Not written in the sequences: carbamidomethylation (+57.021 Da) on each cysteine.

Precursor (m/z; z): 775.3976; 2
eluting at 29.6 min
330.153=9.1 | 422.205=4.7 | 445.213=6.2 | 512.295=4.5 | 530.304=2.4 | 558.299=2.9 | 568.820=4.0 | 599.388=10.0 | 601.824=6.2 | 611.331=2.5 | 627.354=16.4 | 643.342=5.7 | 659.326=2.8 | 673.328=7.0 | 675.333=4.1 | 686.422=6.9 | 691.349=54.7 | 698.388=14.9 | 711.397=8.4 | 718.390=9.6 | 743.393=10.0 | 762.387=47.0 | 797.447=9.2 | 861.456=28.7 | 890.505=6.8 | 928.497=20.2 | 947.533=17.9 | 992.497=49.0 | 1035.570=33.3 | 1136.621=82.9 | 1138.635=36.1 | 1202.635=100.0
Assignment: ISM[+15.9949]PIMVAPTAM[+15.9949]QK, firm, 99%
Elemental formula: C66H116N16O20S3; Theoretical neutral mass: 1548.7714 Da; Matched intensity: 66%; Bonds covered: 8 of 13; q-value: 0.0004; Measured neutral mass: 1548.781 Da; Residues whose order the peaks leave open: I1-S2, P9-A11, M12-K14
Matched peaks:
330.153	b3-H2O
422.205	y3
445.213	b4
512.295	internal PIMVA
530.304	a5
558.299	b5
601.824	y11^2
627.354	y6-CH4SO
643.342	y12-CH4SO^2
675.333	y12^2
691.349	y6
698.388	y7-CH4SO
762.387	y7
861.456	y8
928.497	y9-CH4SO
992.497	y9
1138.635	y11-CH4SO
1202.635	y11

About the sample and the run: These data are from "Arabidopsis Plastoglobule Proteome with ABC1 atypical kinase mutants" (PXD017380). Sample organism: Arabidopsis thaliana. The proteins underwent trypsin digestion. Analysis was carried out on Q Exactive.